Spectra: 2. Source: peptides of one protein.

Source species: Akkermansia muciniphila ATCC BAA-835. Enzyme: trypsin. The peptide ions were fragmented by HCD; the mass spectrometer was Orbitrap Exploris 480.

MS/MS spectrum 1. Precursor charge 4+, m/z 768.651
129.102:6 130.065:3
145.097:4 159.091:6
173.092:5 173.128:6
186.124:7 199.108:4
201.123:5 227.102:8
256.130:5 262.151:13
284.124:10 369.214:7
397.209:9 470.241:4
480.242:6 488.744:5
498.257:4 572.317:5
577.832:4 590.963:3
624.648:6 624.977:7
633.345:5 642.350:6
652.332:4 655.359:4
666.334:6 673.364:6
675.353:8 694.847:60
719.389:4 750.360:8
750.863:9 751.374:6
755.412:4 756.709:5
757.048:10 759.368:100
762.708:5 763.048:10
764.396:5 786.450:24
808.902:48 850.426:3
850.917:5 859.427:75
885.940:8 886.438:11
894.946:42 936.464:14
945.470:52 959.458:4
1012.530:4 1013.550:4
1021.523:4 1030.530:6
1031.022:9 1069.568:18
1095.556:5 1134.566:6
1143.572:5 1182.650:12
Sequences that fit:
  GKLSWTLPEGITATVEGNQLSVDRAGESR (confidence 99%)
Ion assignments:
m/z 759.368: y14^2+
m/z 859.427: y16^2+
m/z 694.847: y13^2+
m/z 945.470: y18^2+
m/z 808.902: y15^2+
m/z 894.946: y17^2+
m/z 786.450: b7
m/z 1069.568: b10
m/z 936.464: y18-18^2+
m/z 262.151: y2
m/z 1182.650: b11
m/z 886.438: y17-17^2+
m/z 284.124: int. PEG
m/z 763.048: y22^3+ M+1
m/z 750.863: y14-17^2+
m/z 1031.022: y20^2+ M+1
m/z 397.209: int. LPEG
m/z 885.940: y17-18^2+
m/z 750.360: y14-18^2+
m/z 227.102: int. PE
m/z 675.353: y6
m/z 369.214: b4-17
m/z 186.124: b2
m/z 173.128: int. LS-28
m/z 159.091: immonium W
m/z 666.334: y12^2+
m/z 1134.566: y22-18^2+
m/z 673.364: b6
m/z 1030.530: y20^2+
m/z 642.350: b12^2+
m/z 762.708: y22^3+
m/z 488.744: y9^2+
m/z 572.317: b5
m/z 173.092: int. TA
m/z 850.917: y16-17^2+
m/z 764.396: prec-17^4+
m/z 633.345: b12-18^2+
m/z 1143.572: y22^2+
m/z 201.123: int. LS
m/z 498.257: int. PEGIT
m/z 719.389: b14-18^2+
m/z 655.359: b6-18
m/z 145.097: int. TA-28
m/z 959.458: y9-17
m/z 199.108: int. PE-28
m/z 1021.523: y20-18^2+
m/z 850.426: y16-18^2+

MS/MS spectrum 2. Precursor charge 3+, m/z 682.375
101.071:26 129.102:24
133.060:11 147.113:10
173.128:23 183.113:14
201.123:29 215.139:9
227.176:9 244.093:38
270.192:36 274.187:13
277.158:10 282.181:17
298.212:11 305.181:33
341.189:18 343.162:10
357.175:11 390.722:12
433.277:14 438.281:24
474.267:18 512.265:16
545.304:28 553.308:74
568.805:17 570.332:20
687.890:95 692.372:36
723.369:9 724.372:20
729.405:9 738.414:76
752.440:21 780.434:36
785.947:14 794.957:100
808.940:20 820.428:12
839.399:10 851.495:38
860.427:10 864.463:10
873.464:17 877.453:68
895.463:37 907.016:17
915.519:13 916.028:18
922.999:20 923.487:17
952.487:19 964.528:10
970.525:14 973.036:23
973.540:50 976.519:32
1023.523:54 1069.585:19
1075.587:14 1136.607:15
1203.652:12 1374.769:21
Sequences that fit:
  VTVEGIDKQVVGQFAAEVR (confidence 99%)
Ion assignments:
m/z 877.453: y8
m/z 692.372: y6
m/z 780.434: y14^2+
m/z 976.519: y9
m/z 201.123: b2
m/z 545.304: y5
m/z 101.071: immonium Q
m/z 173.128: a2
m/z 922.999: y17^2+
m/z 808.940: y15^2+
m/z 1069.585: b10
m/z 474.267: y4
m/z 873.464: y16^2+
m/z 282.181: b3-18
m/z 970.525: b9
m/z 183.113: b2-18
m/z 1075.587: y10
m/z 274.187: y2
m/z 820.428: y7
m/z 1203.652: y11
m/z 964.528: y18-18^2+
m/z 864.463: y16-18^2+
m/z 860.427: y8-17
Probably mixed in: RIPADQVDQLLTPIFDREAIKSAK, 4+, precursor 681.88. Ions: y1 147.113, b2 270.192, y3 305.181, y4 433.277, b4 438.281, b5 553.308, b8 895.463, b9 1023.523, b10 1136.607, y12 1374.769

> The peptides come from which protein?
Large ribosomal subunit protein uL6 (rplF, B2UQM5).

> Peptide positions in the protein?
GKLSWTLPEGITATVEGNQLSVDRAGESR (31-59), VTVEGIDKQVVGQFAAEVR (131-149).

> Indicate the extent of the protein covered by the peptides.
48 out of 179 residues (27%).